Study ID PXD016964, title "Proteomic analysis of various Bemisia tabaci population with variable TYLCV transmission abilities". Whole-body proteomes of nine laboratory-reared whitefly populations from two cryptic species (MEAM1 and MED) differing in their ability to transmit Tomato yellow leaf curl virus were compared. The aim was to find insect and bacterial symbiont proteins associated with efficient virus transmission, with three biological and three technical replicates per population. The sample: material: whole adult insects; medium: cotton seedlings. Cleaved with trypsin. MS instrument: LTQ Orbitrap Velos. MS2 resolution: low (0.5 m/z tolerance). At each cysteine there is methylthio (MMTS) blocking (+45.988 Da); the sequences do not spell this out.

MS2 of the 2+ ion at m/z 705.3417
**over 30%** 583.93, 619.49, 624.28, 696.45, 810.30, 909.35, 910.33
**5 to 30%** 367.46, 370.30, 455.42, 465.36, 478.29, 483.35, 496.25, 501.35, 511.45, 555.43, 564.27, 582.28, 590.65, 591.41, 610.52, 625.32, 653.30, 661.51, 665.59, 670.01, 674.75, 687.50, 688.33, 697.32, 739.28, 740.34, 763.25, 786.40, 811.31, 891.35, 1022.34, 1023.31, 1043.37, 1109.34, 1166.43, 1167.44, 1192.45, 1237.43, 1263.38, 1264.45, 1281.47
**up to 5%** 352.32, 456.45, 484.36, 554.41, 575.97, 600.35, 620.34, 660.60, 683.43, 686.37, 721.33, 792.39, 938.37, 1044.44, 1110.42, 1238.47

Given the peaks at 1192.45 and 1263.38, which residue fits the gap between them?
Measured gap 70.93 versus residue mass 71.04: a match to alanine (A).

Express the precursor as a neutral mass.
It is 1408.669 Da, since (m/z − 1.00728) × 2 gives that value.

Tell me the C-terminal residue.
Lysine (K).

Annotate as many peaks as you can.
496.25 y4, 624.28 y5, 739.28 y6, 810.30 y7, 909.35 y8, 1022.34 y9, 1109.34 y10, 555.43 y10++, 1166.43 y11, 583.93 y11++, 1237.43 y12, 619.49 y12++, 670.01 y13++, 501.35 b6, 600.35 b7, 786.40 b9, 1043.37 b11, 1192.45 b12, 1263.38 b13, 721.33 y6-H2O, 792.39 y7-H2O, 891.35 y8-H2O, 370.30 b5-H2O, 483.35 b6-H2O, 582.28 b7-H2O, 653.30 b8-H2O, 696.45 precursor-H2O++, 484.36 b6-H2O isotope, 625.32 y5 isotope, 740.34 y6 isotope, 811.31 y7 isotope, 910.33 y8 isotope, 1023.31 y9 isotope, 1044.44 b11 isotope, 1110.42 y10 isotope, 1167.44 y11 isotope, 1238.47 y12 isotope, 1264.45 b13 isotope

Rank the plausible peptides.
ATAGSIVADKECAK
Certainty: 99%
Close rivals: nothing close